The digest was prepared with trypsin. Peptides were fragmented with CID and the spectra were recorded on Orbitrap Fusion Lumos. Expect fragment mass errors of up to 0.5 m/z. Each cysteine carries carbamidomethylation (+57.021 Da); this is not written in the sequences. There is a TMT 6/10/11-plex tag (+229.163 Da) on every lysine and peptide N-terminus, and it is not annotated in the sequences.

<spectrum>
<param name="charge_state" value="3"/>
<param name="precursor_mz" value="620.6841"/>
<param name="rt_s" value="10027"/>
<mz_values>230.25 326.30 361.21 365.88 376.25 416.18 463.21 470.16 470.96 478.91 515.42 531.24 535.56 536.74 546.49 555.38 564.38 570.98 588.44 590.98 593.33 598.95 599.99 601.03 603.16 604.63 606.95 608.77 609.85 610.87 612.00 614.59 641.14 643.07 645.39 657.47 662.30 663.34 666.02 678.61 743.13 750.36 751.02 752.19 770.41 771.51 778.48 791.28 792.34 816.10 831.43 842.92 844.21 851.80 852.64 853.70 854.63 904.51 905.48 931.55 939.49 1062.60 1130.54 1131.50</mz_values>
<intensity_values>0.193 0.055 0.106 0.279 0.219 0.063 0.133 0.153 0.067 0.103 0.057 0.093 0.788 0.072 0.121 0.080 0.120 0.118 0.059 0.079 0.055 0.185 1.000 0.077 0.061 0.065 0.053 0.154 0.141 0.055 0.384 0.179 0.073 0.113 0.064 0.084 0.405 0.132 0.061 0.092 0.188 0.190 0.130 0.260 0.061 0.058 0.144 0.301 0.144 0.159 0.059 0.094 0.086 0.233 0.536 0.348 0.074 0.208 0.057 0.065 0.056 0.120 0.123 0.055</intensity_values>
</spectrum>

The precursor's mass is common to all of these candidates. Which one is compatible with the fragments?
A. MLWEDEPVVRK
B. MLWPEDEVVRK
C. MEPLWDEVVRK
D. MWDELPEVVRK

Option: D; peptide: MWDELPEVVRK.

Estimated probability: 0.99
Interpreted peaks: b1 at 361.21 | y4^2 at 365.88 | y1 at 376.25 | y6^2 at 478.91 | y2-NH3 at 515.42 | y7^2 at 535.56 | y8-H2O^2 at 590.98 | y8^2 at 599.99 | y9^2 at 657.47 | b3 at 662.30 | b3 iso1 at 663.34 | b10^2 at 743.13 | y10^2 at 750.36 | b4 at 791.28 | b4 iso1 at 792.34 | b5 at 904.51 | b5 iso1 at 905.48 | b7 at 1130.54 | b7 iso1 at 1131.50